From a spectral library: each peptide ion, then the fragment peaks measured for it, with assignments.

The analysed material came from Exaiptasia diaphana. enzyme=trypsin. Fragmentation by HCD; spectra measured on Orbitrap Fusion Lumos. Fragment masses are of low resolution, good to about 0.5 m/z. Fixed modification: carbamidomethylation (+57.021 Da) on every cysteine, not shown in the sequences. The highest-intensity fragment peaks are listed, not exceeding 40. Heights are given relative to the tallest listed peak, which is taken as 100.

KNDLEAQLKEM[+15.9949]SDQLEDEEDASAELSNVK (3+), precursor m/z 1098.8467
129.12[100],147.08[31] y1,358.12[35] b3,360.18[42] y3,447.20[81] y4,471.12[32] b4,
560.21[70] y5,561.26[31] y5 M+1,600.24[57] b5,671.26[54] b6,672.21[32],689.27[41] y6,
759.54[30],760.29[78] y7,768.40[39] y14(2+),782.22[32] b7-17,799.24[45] b7,830.20[30],
847.31[97] y8,848.33[68] y8 M+1,867.28[32],880.45[47] b15(2+),912.36[94] b8,913.43[53] b8 M+1,
918.37[95] y9,919.38[47] y9 M+1,945.56[36],1002.60[54] b17(2+),1033.38[85] y10,1034.33[45] y10 M+1,
1040.44[33] b9,1067.20[39] b18(2+),1077.70[64],1090.57[30],1092.75[48] parent-18(3+),1162.41[71] y11,
1163.45[37] y11 M+1,1189.53[31],1291.48[37] y12,1406.43[39] y13
Estimated confidence: secure

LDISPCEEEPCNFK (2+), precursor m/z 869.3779
120.13[12] imm. F,129.18[23],130.08[13],147.01[16] y1,201.09[35] a2,229.10[34] b2,
230.08[15],258.08[28],298.15[12],316.15[15],342.15[19] b3,387.08[15],
408.26[13] y3,411.05[17] b4-18,429.19[22] b4,516.15[16],568.22[17] y4,645.24[23],
646.34[17],647.19[12],648.18[17] y5-17,655.18[51] y10(2+),655.78[51],665.25[100] y5,
666.24[35] y5 M+1,698.51[13],776.26[15] y6-18,794.25[20] y6,860.35[14] parent-18(2+),923.24[29] y7,
924.31[16] y7 M+1,1012.58[16],1013.50[13],1052.29[32] y8,1053.31[20] y8 M+1,1114.28[15],
1115.04[15],1212.32[25] y9,1309.31[44] y10,1310.37[25] y10 M+1
Estimated confidence: secure

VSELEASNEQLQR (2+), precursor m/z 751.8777
129.06[13],159.08[15] a2,169.07[16] b2-18,175.08[22] y1,187.13[17] b2,199.08[11],
214.14[13],215.11[12],216.04[13],217.03[16],242.10[13],243.09[20],
244.06[14],298.07[44] b3-18,303.19[15] y2,316.13[23] b3,330.08[16],416.22[13] y3,
459.16[12],544.28[15] y4,605.23[16],673.32[12] y5,704.28[11],787.26[23] y6,
874.34[70] y7,875.31[33] y7 M+1,904.34[19],945.36[100] y8,946.39[44] y8 M+1,978.29[12],
1016.33[11],1049.28[12],1056.38[14] y9-18,1057.35[13],1074.42[90] y9,1075.37[42] y9 M+1,
1124.45[16],1187.47[25] y10,1188.51[17] y10 M+1,1195.42[18]
Estimated confidence: secure

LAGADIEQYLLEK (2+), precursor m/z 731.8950
120.06[26],129.09[36] y1-18,130.04[21],136.07[19] imm. Y,147.10[30] y1,157.12[82] a2,
159.05[37],185.12[75] b2,187.10[41],201.07[24],242.10[61] b3,243.07[21],
244.03[29],258.13[31],276.14[27] y2,285.16[24] a4,315.12[26],316.13[24],
389.20[36] y3,420.21[29],428.19[27] b5,431.12[28],486.20[22],502.22[37] y4,
534.26[19],665.25[34] y5,777.26[19],790.32[27],793.33[35] y6,904.31[18] y7-18,
919.34[38],920.31[19],922.38[100] y7,923.34[52] y7 M+1,1035.43[46] y8,1036.44[34] y8 M+1,
1150.45[64] y9,1151.49[44] y9 M+1,1278.50[53] y11,1279.46[42] y11 M+1
Estimated confidence: secure

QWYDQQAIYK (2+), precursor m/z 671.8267
129.05[50] y1-18,130.02[46],136.05[100] imm. Y,143.05[32],147.07[38] y1,159.03[50] imm. W,
270.11[42],287.07[32] a2,297.11[19] b2-18,298.10[20] b2-17,310.16[48] y2,334.65[22],
362.10[17],383.26[19],416.14[18],423.24[24] y3,433.17[22] y7(2+),494.23[20] y4,
500.24[16],546.20[16],571.16[34],622.31[16] y5,654.28[17],663.01[85] parent-18(2+),
733.34[17] y6-17,750.34[24] y6,762.31[31],831.26[20] b6-18,849.29[54] b6,850.30[23] b6 M+1,
865.36[41] y7,866.31[24] y7 M+1,894.76[17],902.24[30],903.27[25],961.33[17],
1015.33[20] b8-18,1028.38[45] y8,1029.35[28] y8 M+1,1035.39[22]
Estimated confidence: secure